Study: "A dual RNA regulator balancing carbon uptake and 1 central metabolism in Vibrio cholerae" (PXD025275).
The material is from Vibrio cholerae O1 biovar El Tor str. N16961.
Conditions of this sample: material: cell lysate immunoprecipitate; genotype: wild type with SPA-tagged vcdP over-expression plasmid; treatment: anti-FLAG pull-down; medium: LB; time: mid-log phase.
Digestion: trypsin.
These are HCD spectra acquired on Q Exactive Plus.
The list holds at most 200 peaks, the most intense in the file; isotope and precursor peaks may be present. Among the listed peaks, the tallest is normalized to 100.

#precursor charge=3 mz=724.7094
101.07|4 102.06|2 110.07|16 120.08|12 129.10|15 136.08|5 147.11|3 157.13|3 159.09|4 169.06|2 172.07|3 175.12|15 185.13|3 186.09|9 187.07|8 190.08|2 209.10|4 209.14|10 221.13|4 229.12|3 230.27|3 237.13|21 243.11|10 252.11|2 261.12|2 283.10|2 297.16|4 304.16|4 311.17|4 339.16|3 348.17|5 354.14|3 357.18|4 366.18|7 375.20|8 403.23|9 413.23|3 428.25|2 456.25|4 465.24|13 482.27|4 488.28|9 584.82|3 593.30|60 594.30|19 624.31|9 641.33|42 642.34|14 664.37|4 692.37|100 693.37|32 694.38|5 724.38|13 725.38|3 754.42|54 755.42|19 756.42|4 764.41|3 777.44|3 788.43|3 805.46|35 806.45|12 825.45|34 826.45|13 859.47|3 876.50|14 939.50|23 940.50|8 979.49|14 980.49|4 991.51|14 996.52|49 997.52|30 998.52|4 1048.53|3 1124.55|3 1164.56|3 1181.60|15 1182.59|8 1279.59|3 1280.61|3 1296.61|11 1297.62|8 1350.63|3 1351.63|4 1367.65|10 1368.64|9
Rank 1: HVEVQVIADGQGNAIH[+15.9949]LAER - 90%
Calculated mass: 2171.1083 Da | Intensity explained: 88% | Bond coverage: 18 of 19 | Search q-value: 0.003 | Protein match: Biotin carboxylase (VC_0295, Q9KV62) | Location: 209-228
Peak labels: b6 (692.37), b5 (593.30), y6 (754.42), y9 (996.52), y5 (641.33), b7 (805.46), y7 (825.45), b6+i (693.37), y9+i (997.52), y8 (939.50), b2 (237.13), y6+i (755.42), b5+i (594.30), H immonium (110.07), y11 (1181.60), y1 (175.12), y5+i (642.34), b8 (876.50), y9-17 (979.49), b9 (991.51), b4 (465.24), y7+i (826.45), b7+i (806.45), y12 (1296.61), y13 (1367.65), a2 (209.14), int GQG (243.11), y4 (488.28), y13+i (1368.64), int GQ (186.09), b7^2 (403.23), y5-17 (624.31), int AD (187.07), y12+i (1297.62), y3 (375.20), y8+i (940.50), b3 (366.18), b3-18 (348.17), b6+2i (694.38), y9-17+i (980.49), Q immonium (101.07), b5^2 (297.16), int VEVQ (456.25), a6 (664.37), y9+2i (998.52), y6+2i (756.42), y2 (304.16), y13-17+i (1351.63), int EVQ (357.18), y11-17 (1164.56), y7^2 (413.23), int IA (185.13), y12-17 (1279.59), int VE (229.12), y13-17 (1350.63), int GN (172.07), b10 (1048.53), b7-17 (788.43), b8-17 (859.47), int IA-28 (157.13), E immonium (102.06)